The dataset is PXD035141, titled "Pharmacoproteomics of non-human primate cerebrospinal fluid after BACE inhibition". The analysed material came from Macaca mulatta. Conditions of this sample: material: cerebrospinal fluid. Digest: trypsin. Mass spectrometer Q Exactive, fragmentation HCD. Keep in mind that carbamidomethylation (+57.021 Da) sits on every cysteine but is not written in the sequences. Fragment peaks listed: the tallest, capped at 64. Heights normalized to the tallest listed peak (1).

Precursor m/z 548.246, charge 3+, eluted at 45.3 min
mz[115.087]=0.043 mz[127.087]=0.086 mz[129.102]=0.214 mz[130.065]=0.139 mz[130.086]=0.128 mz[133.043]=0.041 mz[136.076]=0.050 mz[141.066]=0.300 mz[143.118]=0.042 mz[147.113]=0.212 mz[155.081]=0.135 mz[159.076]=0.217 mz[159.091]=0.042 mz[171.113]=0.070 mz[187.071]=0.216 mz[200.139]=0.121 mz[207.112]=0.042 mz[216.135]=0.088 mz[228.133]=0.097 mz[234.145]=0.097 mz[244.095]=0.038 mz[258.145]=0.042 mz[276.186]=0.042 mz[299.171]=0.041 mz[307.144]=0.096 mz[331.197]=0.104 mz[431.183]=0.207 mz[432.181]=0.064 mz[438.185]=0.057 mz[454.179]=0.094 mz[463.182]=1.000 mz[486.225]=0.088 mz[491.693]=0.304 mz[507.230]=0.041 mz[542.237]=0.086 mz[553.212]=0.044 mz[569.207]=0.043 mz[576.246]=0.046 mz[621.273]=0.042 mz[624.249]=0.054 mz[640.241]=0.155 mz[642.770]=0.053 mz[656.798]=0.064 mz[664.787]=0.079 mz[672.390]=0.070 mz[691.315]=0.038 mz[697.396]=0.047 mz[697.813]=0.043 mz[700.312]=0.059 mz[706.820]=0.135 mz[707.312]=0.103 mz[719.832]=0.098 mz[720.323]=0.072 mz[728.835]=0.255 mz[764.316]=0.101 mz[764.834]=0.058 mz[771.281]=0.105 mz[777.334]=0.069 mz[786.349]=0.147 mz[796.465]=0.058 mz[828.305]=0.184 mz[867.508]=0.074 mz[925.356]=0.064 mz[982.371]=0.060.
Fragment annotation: 147.11 y1, 234.15 y2, 331.20 y3, 656.80 y13 2+, 700.31 y14 2+, 728.84 y15 2+, 486.23 y15 3+, 786.35 y16 2+, 187.07 b2, 244.10 b3, 129.10 y1-H2O, 130.09 y1-NH3, 216.14 y2-H2O, 258.15 y5-H2O 2+, 691.32 y14-H2O 2+, 719.83 y15-H2O 2+, 720.32 y15-NH3 2+, 777.33 y16-H2O 2+, 159.08 a2, 542.24 precursor-H2O 3+, 228.13 internal AGV
Top hit: ADGSAVNAGVETTTPSK with a calcium ion in place of two protons (+37.947 Da); the site is not settled (low, 40%)